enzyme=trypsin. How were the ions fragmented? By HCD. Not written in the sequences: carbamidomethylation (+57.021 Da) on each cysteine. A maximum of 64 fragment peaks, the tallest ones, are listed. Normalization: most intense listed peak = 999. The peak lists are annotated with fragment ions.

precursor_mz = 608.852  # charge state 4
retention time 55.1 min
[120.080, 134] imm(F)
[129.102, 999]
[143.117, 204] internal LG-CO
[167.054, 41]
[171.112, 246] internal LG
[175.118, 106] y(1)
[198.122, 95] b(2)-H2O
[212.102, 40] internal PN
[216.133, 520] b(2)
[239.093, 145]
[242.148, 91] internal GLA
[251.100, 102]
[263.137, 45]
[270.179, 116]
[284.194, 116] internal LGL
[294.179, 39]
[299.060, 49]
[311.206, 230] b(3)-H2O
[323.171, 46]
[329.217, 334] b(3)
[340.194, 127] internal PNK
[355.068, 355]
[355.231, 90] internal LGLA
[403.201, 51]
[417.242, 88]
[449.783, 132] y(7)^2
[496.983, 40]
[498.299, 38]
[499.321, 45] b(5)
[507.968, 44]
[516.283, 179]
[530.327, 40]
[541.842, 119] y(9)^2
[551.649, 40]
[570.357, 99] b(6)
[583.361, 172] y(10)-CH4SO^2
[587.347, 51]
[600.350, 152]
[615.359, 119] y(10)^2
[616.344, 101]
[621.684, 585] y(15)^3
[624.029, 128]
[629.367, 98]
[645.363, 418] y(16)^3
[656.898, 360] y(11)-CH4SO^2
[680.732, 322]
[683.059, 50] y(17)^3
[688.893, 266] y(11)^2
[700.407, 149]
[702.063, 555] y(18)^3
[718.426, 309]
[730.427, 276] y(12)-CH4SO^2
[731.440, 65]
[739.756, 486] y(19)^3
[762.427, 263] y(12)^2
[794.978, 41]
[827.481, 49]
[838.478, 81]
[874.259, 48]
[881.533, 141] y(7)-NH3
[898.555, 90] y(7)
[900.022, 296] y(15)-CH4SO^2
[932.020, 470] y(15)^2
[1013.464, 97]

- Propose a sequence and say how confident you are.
  SKLGLAPNKFFM(ox)AIPFIRPLR 0.99

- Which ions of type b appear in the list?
  b2, b3, b5 and b6.